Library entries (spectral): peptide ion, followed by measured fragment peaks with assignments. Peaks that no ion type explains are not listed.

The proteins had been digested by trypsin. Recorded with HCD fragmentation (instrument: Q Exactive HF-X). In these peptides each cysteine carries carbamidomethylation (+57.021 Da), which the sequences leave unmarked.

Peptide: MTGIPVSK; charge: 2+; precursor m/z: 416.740
	104.055   57% = imm. M
	129.104   31% = y1-18
	130.088   9% = y1-17
	147.115   16% = y1
	205.103   34% = a2
	216.139   6% = y2-18
	233.099   16% = b2
	234.148   30% = y2
	272.109   7% = b3-18
	284.165   9% = int PVS
	430.272   100% = y4
	600.379   37% = y6
	701.428   38% = y7
Certainty: very high, 99%

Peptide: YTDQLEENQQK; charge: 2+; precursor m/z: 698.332
	101.072   10% = imm. Q
	129.103   17% = y1-18
	136.078   100% = imm. Y
	147.114   19% = y1
	237.127   70% = a2
	244.096   27% = int DQ
	247.109   11% = b2-18
	258.145   12% = y2-17
	265.121   43% = b2
	275.172   12% = y2
	345.143   16% = int TDQ
	362.137   10% = b3-18
	380.145   12% = b3
	499.747   8% = y8-18^2
	508.212   21% = b4
	517.279   21% = y4
	621.291   9% = b5
	628.308   8% = y5-18
	646.325   33% = y5
	757.353   9% = y6-18
	758.338   15% = y6-17
	775.368   78% = y6
	888.455   52% = y7
	999.471   19% = y8-17
	1016.494   17% = y8
	1114.499   8% = y9-17
	1131.542   52% = y9
	1232.561   12% = y10
Certainty: very high, 99%

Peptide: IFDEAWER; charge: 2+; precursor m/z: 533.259
	120.083   76% = imm. F
	175.121   24% = y1
	233.169   61% = a2
	261.164   12% = b2
	490.245   14% = y3
	561.286   28% = y4
	690.328   30% = y5
	805.357   100% = y6
	952.427   54% = y7
Certainty: very high, 99%